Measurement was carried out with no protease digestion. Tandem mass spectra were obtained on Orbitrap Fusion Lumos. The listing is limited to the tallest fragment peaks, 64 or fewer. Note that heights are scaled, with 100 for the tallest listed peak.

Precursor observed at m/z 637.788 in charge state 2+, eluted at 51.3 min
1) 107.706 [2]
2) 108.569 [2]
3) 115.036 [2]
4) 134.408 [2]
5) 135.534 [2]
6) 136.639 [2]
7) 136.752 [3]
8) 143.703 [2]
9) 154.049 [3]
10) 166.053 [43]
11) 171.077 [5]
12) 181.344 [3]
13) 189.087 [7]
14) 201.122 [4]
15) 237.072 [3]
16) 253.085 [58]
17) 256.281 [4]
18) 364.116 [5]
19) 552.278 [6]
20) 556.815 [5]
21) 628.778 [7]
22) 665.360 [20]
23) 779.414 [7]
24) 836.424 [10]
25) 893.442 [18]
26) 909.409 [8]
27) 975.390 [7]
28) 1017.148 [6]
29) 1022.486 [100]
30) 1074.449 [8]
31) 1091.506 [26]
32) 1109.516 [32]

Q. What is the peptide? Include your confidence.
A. LSVDHLGGGGESM(ox)
Reliability: very high, 99%

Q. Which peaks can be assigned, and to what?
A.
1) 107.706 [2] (?)
2) 108.569 [2] (?)
3) 115.036 [2] (?)
4) 134.408 [2] (?)
5) 135.534 [2] (?)
6) 136.639 [2] (?)
7) 136.752 [3] (?)
8) 143.703 [2] (?)
9) 154.049 [3] (?)
10) 166.053 [43] (y1)
11) 171.077 [5] (?)
12) 181.344 [3] (?)
13) 189.087 [7] (y2-CH4SO)
14) 201.122 [4] (b2)
15) 237.072 [3] (?)
16) 253.085 [58] (y2)
17) 256.281 [4] (?)
18) 364.116 [5] (y3-H2O)
19) 552.278 [6] (b5)
20) 556.815 [5] (?)
21) 628.778 [7] (prec-H2O^2)
22) 665.360 [20] (b6)
23) 779.414 [7] (b8)
24) 836.424 [10] (b9)
25) 893.442 [18] (b10)
26) 909.409 [8] (?)
27) 975.390 [7] (y10)
28) 1017.148 [6] (?)
29) 1022.486 [100] (b11)
30) 1074.449 [8] (y11)
31) 1091.506 [26] (b12-H2O)
32) 1109.516 [32] (b12)

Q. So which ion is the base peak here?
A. m/z 1022.486 is due to b11, that is, the first 11 residues (LSVDHLGGGGE), charge 1+.

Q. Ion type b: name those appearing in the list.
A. b2, b5, b6, b8, b9, b10, b11 and b12.

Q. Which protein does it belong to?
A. Trinucleotide repeat-containing gene 6A protein (TNRC6A, Q8NDV7), residues 1950 to 1962.

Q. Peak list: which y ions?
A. y1, y2, y10 and y11.